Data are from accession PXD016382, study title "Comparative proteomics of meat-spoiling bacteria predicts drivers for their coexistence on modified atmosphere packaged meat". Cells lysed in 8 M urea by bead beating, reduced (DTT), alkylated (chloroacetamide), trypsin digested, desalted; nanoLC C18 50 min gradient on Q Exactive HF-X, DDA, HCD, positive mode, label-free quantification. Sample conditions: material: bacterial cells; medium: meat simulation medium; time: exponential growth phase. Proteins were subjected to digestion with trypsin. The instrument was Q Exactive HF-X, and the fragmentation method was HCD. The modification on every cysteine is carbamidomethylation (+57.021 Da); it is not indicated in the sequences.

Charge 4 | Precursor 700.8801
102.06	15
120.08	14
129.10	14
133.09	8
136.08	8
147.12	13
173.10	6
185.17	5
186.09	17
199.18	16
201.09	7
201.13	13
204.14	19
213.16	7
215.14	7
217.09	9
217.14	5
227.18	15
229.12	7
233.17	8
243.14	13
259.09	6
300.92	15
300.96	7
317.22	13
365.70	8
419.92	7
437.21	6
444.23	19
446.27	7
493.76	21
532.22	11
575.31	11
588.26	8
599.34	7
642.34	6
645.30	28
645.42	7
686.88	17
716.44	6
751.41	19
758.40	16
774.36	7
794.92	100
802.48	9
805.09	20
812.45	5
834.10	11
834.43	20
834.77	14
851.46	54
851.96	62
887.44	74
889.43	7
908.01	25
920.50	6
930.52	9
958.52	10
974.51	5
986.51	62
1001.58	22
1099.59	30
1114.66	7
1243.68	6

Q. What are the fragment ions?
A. 102.06 -> E immonium, 129.10 -> y1-H2O, 147.12 -> y1, 185.17 -> internal VL-CO, 199.18 -> internal IL-CO, 201.13 -> internal IS, 204.14 -> y2, 213.16 -> internal VL, 215.14 -> internal LE-CO, 217.09 -> internal SE, 227.18 -> internal IL, 229.12 -> internal DI, 243.14 -> internal LE, 259.09 -> internal EE, 317.22 -> y3, 444.23 -> b7++, 446.27 -> y4, 493.76 -> b8++, 532.22 -> b4, 575.31 -> y5, 645.30 -> b5, 686.88 -> y12++, 751.41 -> y13++, 758.40 -> b6, 794.92 -> y14++, 802.48 -> y7, 851.46 -> y15++, 851.96 -> y15++ isotope, 887.44 -> b7, 908.01 -> y16++, 930.52 -> y8, 986.51 -> b8, 1001.58 -> y9, 1099.59 -> b9, 1114.66 -> y10

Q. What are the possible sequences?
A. MREDILEVLISEEEIAQKVEELGK (0.99)

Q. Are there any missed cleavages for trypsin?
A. 2; cleavage was missed after R2 and K18.

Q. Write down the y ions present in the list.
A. y1, y2, y3, y4, y5, y7, y8, y9, y10, y12, y13, y14, y15 and y16.

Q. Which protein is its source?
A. Hypoxanthine phosphoribosyltransferase (hpt, A0A1D2L0M0, Brochothrix thermosphacta), residues 1 to 24.